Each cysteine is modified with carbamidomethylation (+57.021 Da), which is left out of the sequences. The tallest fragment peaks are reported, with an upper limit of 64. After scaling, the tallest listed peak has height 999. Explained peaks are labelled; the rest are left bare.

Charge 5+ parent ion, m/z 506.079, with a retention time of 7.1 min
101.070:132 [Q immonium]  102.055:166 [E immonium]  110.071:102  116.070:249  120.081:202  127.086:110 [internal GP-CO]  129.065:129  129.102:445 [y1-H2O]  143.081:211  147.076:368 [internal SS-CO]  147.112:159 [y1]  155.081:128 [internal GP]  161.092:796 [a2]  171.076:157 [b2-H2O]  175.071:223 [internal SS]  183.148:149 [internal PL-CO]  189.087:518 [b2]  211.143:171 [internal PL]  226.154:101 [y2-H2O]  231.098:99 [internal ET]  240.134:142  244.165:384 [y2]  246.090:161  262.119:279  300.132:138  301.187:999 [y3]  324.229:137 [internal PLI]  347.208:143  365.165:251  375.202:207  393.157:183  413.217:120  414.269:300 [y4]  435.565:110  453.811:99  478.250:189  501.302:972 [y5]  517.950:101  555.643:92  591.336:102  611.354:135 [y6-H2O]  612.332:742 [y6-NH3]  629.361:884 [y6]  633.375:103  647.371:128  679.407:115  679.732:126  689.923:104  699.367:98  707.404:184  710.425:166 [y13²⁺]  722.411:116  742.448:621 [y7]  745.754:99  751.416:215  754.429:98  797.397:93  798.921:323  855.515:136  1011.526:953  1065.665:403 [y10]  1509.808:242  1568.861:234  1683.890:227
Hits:
1. TSSSETEEKKPEKPLILQSLGPK [99%]
Elemental formula: C110H188N28O39 | Monoisotopic mass: 2525.3588 Da | Share of listed intensity explained: 58% | Neutral mass: 2525.359 Da

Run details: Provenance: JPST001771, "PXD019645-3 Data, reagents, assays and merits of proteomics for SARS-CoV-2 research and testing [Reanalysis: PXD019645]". The sample: material: cells. Digest: trypsin. MS used: Orbitrap Fusion Lumos.